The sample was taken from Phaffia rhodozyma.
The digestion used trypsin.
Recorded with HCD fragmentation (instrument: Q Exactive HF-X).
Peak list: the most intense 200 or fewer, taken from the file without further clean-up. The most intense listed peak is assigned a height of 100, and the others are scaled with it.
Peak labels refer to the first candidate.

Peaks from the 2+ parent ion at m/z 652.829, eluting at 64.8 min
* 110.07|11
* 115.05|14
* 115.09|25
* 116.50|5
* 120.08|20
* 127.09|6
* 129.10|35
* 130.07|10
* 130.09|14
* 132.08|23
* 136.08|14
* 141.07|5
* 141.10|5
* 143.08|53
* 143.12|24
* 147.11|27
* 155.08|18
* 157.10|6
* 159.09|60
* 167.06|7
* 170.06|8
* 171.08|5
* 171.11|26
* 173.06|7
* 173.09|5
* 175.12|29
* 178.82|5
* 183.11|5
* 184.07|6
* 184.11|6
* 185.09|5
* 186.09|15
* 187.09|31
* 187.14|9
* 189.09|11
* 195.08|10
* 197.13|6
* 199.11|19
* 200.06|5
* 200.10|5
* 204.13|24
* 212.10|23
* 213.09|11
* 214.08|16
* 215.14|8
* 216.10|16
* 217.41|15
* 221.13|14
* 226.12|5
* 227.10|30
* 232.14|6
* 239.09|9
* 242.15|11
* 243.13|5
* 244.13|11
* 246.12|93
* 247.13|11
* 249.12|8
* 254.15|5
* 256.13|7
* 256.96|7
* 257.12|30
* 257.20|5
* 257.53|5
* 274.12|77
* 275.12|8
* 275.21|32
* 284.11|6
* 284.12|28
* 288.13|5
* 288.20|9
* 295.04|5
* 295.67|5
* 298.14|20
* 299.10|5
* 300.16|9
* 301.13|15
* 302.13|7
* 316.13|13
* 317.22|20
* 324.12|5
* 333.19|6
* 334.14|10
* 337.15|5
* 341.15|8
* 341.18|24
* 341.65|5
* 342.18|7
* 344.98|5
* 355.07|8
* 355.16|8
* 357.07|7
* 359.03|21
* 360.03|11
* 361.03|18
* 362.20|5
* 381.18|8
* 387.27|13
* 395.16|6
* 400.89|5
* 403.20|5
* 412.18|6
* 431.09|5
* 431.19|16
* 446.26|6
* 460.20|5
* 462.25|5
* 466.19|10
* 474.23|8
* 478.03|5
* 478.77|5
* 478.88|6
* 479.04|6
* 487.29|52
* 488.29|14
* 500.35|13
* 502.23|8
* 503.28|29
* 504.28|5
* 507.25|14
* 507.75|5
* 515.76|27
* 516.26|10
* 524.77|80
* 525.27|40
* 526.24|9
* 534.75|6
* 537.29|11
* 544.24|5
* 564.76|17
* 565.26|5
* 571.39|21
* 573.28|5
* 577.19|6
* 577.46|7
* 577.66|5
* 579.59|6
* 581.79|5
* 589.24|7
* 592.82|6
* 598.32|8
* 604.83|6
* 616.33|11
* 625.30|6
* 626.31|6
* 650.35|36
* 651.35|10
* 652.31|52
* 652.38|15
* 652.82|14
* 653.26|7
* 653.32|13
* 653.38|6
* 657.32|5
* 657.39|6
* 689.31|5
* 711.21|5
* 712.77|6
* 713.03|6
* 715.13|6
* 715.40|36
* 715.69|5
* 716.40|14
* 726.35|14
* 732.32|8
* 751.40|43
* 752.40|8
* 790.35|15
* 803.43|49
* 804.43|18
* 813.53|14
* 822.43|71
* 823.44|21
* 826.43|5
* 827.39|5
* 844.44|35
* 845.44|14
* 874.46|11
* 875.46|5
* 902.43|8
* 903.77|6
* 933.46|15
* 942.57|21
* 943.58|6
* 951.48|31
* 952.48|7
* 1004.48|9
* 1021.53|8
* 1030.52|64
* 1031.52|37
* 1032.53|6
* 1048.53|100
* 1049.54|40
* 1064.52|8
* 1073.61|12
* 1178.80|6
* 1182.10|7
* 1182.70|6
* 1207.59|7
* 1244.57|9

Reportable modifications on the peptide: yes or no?
No, none to report.

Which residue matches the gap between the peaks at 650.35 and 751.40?
For a gap of 101.05, the match is threonine (T), with residue mass 101.05.

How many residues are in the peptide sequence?
Residue count: 13.

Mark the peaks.
| m/z | ion |
|---|---|
| 115.09 | a2 |
| 120.08 | imm(F) |
| 129.10 | y1-H2O |
| 130.09 | y1-NH3 |
| 143.08 | b2 |
| 147.11 | y1 |
| 204.13 | y2 |
| 257.12 | b3 |
| 284.12 | internal EAT-H2O |
| 298.14 | internal PEA |
| 300.16 | internal GEL |
| 302.13 | internal EAT |
| 316.13 | internal FGE-H2O |
| 317.22 | y3 |
| 334.14 | internal FGE |
| 337.15 | b4-NH3 |
| 341.15 | internal NPE |
| 412.18 | internal ANPE |
| 446.26 | y4 |
| 466.19 | b5-NH3 |
| 503.28 | y5 |
| 504.28 | y5 13C |
| 515.76 | y10-H2O++ |
| 516.26 | y10-H2O++ 13C |
| 524.77 | y10++ |
| 525.27 | y10++ 13C |
| 573.28 | y11-NH3++ |
| 581.79 | y11++ |
| 650.35 | y6 |
| 651.35 | y6 13C |
| 751.40 | y7 |
| 752.40 | y7 13C |
| 822.43 | y8 |
| 823.44 | y8 13C |
| 933.46 | y9-H2O |
| 951.48 | y9 |
| 952.48 | y9 13C |
| 1030.52 | y10-H2O |
| 1031.52 | y10-H2O 13C |
| 1032.53 | y10-H2O 13C2 |
| 1048.53 | y10 |
| 1049.54 | y10 13C |

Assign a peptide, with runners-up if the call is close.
{"AANPEATFGELGK": 0.99}

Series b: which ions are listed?
b2 and b3.

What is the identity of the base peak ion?
Peak at m/z 1048.53, assigned y10: the last 10 residues (PEATFGELGK), charge 1+.